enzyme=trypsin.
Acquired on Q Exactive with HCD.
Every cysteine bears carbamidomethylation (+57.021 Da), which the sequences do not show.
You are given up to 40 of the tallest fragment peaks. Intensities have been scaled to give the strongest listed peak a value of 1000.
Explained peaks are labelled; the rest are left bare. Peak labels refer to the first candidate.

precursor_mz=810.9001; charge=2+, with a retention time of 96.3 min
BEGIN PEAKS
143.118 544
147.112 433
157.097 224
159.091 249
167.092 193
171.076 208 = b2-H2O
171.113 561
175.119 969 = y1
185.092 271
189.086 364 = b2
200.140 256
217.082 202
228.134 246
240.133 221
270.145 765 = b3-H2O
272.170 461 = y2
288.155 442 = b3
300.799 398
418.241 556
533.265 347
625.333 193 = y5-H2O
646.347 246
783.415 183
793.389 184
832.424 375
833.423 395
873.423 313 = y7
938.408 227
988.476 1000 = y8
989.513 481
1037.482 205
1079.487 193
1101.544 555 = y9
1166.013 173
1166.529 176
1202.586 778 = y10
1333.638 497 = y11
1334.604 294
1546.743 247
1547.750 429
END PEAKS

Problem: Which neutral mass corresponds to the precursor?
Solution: Neutral mass = 2 × (m/z − 1.00728) = 1619.786 Da.

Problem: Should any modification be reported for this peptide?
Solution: No, there is none to report.

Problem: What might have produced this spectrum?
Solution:
  TSVMTLDETEELPR (prob. 0.90)

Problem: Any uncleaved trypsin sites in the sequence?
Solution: No missed cleavages.

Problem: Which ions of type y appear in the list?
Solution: y1, y2, y7, y8, y9, y10 and y11.